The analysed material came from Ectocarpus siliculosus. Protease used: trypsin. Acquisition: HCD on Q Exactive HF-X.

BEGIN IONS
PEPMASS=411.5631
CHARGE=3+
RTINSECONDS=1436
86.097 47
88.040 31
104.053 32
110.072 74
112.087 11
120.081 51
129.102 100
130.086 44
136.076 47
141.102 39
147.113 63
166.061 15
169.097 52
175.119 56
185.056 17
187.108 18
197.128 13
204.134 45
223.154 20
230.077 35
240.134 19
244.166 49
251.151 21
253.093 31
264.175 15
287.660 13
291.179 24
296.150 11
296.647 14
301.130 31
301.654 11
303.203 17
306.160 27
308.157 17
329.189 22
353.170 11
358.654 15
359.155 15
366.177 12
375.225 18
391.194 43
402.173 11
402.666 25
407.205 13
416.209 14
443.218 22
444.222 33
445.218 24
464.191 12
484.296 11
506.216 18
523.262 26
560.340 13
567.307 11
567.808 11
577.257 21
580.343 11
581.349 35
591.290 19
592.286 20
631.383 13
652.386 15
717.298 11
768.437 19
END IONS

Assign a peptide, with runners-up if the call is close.
#1 VDHIHAGTVVGK (99%)

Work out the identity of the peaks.
immonium L/I	86.10
immonium D	88.04
immonium H	110.07
y1-H2O	129.10
y1-NH3	130.09
y1	147.11
a2	187.11
y2	204.13
b5(2+)	301.65
y3	303.20
int(DHI)	366.18
b8-H2O(2+)	407.21
b8(2+)	416.21
y6	560.34
y11(2+)	567.31
y11(2+) iso1	567.81
y7	631.38
y8	768.44

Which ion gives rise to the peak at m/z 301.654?
m/z 301.654 represents b5(2+), namely the first 5 residues (VDHIH), charge 2+.

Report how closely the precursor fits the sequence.
Against the calculated m/z of 411.5630, the error is +0.1 ppm.

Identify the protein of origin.
Ribulose bisphosphate carboxylase large chain (rbcL, P24313), residues 326 to 337.

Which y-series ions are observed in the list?
y1, y2, y3, y6, y7, y8 and y11.